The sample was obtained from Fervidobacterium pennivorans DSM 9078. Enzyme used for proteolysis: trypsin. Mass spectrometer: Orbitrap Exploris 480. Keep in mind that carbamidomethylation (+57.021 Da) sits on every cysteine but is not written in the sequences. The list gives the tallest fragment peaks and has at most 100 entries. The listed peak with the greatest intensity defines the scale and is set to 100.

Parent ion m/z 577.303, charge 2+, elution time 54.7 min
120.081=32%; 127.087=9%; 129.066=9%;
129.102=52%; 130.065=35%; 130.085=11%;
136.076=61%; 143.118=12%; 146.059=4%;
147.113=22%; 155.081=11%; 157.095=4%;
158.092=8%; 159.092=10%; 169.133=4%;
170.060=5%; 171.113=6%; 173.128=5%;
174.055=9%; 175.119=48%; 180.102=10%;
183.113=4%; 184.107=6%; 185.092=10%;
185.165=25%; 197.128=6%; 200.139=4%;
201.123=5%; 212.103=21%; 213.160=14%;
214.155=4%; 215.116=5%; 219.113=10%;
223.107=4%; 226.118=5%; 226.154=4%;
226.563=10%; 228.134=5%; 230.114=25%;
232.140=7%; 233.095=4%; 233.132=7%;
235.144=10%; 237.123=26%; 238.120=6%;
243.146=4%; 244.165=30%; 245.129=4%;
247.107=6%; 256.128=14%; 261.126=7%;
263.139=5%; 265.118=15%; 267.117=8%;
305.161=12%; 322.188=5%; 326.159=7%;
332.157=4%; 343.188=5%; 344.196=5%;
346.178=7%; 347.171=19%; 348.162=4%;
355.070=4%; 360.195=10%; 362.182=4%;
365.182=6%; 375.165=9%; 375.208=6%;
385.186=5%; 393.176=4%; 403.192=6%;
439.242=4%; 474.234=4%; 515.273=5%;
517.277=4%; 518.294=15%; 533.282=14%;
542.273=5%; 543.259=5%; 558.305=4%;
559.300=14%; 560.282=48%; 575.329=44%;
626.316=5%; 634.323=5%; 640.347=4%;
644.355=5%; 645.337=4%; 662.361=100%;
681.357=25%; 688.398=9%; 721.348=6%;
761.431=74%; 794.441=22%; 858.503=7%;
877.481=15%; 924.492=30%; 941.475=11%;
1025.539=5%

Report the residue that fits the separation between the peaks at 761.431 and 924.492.
Between the peaks lies a gap of 163.061, matching tyrosine (Y), for which the residue mass is 163.063.

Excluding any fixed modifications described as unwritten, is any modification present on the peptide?
No modification to report.

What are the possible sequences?
GATYVSPFVGR [confident, 99%]

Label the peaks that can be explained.
175.119 y1, 232.140 y2, 575.329 y5, 662.361 y6, 761.431 y7, 924.492 y8, 1025.539 y9, 129.066 b2, 230.114 b3, 393.176 b4, 158.092 y1-NH3, 215.116 y2-NH3, 558.305 y5-NH3, 644.355 y6-H2O, 645.337 y6-NH3, 212.103 b3-H2O, 375.165 b4-H2O, 474.234 b5-H2O, 365.182 a4, 344.196 PFV internal, 120.081 imm F, 136.076 imm Y